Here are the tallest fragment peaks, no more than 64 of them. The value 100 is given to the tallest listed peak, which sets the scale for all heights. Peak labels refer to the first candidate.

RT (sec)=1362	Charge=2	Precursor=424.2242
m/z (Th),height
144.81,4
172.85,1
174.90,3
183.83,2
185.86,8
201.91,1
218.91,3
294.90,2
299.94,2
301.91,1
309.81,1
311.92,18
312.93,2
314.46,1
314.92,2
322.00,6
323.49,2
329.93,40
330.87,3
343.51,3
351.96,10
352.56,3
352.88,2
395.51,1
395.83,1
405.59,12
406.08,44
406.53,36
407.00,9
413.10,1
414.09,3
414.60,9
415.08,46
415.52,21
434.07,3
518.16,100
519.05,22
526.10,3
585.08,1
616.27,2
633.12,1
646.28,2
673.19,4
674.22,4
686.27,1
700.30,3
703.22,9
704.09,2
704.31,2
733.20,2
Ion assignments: 144.81: b2, 174.90: y1, 311.92: b4-H2O, 322.00: y2, 323.49: y5++, 329.93: b4, 351.96: y6++, 415.08: precursor-H2O++, 518.16: y4, 519.05: y4 isotope, 526.10: b6, 673.19: b7, 703.22: y6, 704.09: y6 isotope
First choice: GSGQPVFR
Assignment confidence: 98%
Also possible: none found
Calculated mass: 846.4348 Da
Share of listed intensity explained: 58%
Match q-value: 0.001
Precursor neutral mass: 846.434 Da

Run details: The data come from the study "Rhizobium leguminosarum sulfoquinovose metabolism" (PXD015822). The sample was taken from Rhizobium cf. leguminosarum. The sample: material: whole cell lysate; treatment: sulfoquinovose. Enzyme: trypsin. Instrument and fragmentation method: LTQ Orbitrap Elite, CID. Fragment m/z values are accurate only to about 0.5.